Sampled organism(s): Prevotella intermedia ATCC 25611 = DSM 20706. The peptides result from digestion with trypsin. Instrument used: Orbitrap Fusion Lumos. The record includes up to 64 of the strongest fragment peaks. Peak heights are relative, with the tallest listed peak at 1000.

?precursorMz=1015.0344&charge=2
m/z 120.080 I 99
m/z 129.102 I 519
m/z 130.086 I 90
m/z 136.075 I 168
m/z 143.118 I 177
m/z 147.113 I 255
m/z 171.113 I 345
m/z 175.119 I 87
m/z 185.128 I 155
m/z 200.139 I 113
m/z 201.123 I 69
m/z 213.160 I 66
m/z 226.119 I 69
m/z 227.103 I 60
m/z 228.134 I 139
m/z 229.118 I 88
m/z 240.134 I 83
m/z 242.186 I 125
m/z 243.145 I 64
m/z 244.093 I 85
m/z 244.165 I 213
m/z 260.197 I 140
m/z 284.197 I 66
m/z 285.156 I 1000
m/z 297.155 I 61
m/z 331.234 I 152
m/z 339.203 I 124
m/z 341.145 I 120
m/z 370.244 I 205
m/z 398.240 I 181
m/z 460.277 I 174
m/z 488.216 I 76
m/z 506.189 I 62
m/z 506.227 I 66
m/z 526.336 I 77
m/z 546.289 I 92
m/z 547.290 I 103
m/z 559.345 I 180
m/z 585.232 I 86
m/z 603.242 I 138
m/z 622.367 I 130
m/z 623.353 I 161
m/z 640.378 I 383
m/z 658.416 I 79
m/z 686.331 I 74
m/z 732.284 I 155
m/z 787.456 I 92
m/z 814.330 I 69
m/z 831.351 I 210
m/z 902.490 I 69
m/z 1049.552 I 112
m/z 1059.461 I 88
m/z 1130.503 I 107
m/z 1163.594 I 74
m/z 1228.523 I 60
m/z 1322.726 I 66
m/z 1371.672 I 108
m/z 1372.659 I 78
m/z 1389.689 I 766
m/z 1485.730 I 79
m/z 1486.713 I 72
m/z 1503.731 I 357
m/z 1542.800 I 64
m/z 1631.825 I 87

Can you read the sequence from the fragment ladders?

The 2+ precursor at m/z 1015.0344 corresponds to a neutral mass of 2028.054 Da.

Reading from the C-terminal end, the y series starts at water plus a proton (19.018):
y1 147.113: +128.095 = K
y2 260.197: +113.084 = L/I
y3 331.234: +71.037 = A
y4 460.277: +129.043 = E
y5 559.345: +99.068 = V
y6 658.416: +99.071 = V
y7 787.456: +129.040 = E
y8 902.490: +115.034 = D
y9 1049.552: +147.062 = F
y10 1163.594: +114.042 = N
y12 1389.689: +226.095 = a gap that fits E + P (order open)
y13 1503.731: +114.042 = N
y14 1631.825: +128.094 = K
From the last y ion up to MH+: 397.24 = an unassigned stretch

In the b series, reading runs from the N-terminus and begins at a proton (1.007):
b2 171.113: +170.106 = a gap that fits A + V, or G + L/I (order open)
b3 285.156: +114.043 = N
b4 398.240: +113.084 = L/I
b5 526.336: +128.096 = K
b6 640.378: +114.042 = N

From these steps alone: <170.106>NLKN<226.095>NFDEVVEALK. Mass does not tell L from I, so L stands for either.

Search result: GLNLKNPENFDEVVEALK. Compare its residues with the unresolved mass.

- GL: calculated 170.106, observed 170.106
- PE: calculated 226.095, observed 226.095
Whole peptide: calculated 2028.053 Da, measured 2028.054.

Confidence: very strong, 99%
Identified fragments:
| m/z | ion |
|---|---|
| 120.080 | Imm-F |
| 129.102 | y1-18 |
| 130.086 | y1-17 |
| 143.118 | a2 |
| 147.113 | y1 |
| 171.113 | b2 |
| 185.128 | int(AL) |
| 200.139 | int(LN-28) |
| 201.123 | int(EV-28) |
| 227.103 | int(PE) |
| 228.134 | int(LN) |
| 229.118 | int(EV) |
| 242.186 | y2-18 |
| 243.145 | int(KN) |
| 244.093 | int(EN) |
| 260.197 | y2 |
| 285.156 | b3 |
| 331.234 | y3 |
| 341.145 | int(NPE) |
| 370.244 | a4 |
| 398.240 | b4 |
| 460.277 | y4 |
| 488.216 | int(PENF) |
| 506.189 | int(ENFD) |
| 526.336 | b5 |
| 559.345 | y5 |
| 603.242 | int(PENFD) |
| 622.367 | b6-18 |
| 623.353 | b6-17 |
| 640.378 | b6 |
| 658.416 | y6 |
| 686.331 | b12^2 |
| 732.284 | int(PENFDE) |
| 787.456 | y7 |
| 902.490 | y8 |
| 1049.552 | y9 |
| 1163.594 | y10 |
| 1372.659 | y12-17 |
| 1389.689 | y12 |
| 1485.730 | y13-18 |
| 1486.713 | y13-17 |
| 1503.731 | y13 |
| 1631.825 | y14 |